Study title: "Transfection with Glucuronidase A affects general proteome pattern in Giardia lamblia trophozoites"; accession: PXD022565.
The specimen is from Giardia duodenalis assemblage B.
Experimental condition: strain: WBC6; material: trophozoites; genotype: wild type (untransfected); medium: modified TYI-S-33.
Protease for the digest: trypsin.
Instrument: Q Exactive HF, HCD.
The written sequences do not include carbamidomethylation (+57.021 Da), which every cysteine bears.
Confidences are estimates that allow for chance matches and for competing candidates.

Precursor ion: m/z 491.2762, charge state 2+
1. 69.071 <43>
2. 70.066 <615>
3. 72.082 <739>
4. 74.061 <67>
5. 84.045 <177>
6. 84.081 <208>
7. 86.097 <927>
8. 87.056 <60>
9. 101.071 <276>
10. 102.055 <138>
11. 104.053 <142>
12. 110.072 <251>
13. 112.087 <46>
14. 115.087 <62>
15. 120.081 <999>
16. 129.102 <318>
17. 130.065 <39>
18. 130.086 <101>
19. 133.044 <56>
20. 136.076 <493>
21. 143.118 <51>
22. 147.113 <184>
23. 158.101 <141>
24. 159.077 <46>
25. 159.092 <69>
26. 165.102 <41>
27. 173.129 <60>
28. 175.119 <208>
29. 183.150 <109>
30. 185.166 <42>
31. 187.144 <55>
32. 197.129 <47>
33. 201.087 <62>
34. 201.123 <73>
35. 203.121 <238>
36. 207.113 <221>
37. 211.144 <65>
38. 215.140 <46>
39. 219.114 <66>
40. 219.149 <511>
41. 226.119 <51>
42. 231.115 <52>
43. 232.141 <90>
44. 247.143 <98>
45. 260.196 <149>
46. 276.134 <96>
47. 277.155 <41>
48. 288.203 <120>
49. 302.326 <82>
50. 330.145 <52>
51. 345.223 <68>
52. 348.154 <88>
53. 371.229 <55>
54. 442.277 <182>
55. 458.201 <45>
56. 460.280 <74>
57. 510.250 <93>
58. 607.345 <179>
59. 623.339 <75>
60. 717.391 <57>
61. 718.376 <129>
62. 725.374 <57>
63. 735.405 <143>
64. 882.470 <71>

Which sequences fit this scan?
  VFQFAELK [99%]

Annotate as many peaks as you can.
72.082: imm V, 84.045: imm E-H2O, 84.081: imm K-NH3, 86.097: imm L/I, 101.071: imm Q, 102.055: imm E, 120.081: imm F, 129.102: y1-H2O, 130.086: y1-NH3, 147.113: y1, 201.087: internal AE, 219.114: internal FA, 219.149: a2, 247.143: b2, 260.196: y2, 276.134: internal FQ, 330.145: internal FAE-H2O, 348.154: internal FAE, 371.229: y3-H2O, 460.280: y4, 607.345: y5, 717.391: y6-H2O, 718.376: y6-NH3, 735.405: y6, 882.470: y7

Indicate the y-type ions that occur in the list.
y1, y2, y4, y5, y6 and y7.

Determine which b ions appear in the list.
b2.